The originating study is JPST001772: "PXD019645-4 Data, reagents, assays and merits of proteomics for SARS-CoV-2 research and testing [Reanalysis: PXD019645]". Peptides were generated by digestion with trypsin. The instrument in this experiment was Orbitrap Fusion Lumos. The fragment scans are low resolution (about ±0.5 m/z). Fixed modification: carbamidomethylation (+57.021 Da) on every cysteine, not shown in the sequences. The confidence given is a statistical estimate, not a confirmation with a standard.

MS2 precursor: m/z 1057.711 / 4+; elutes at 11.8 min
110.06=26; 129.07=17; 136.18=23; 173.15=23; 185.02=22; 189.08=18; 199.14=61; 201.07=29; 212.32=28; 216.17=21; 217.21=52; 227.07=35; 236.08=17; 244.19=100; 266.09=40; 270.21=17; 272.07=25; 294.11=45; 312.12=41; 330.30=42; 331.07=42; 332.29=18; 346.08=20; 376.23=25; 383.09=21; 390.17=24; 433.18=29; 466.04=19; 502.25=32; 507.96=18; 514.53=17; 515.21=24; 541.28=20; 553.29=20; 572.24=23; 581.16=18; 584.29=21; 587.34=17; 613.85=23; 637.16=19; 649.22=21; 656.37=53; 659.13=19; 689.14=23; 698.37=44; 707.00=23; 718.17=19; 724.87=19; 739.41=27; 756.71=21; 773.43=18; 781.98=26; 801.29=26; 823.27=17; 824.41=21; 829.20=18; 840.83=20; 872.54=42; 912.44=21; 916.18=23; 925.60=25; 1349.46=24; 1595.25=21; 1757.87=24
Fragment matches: [(244.19, "y(2)"), (331.07, "y(3)"), (515.21, "y(5)"), (840.83, "y(15)++"), (217.21, "b(2)"), (330.30, "b(3)"), (502.25, "b(5)"), (129.07, "y(1)-H2O"), (227.07, "y(2)-NH3"), (584.29, "y(6)-H2O"), (698.37, "y(7)-NH3"), (199.14, "b(2)-H2O"), (312.12, "b(3)-H2O"), (383.09, "b(4)-H2O"), (189.08, "a(2)"), (718.17, "b(7) or b(13)++"), (110.06, "immonium H"), (136.18, "immonium Y")]
Top candidate: ESLATSEM[Oxidation]SAFHQPGPCEDPSCLTHGDYYDNLSLASPK
Estimated confidence: tentative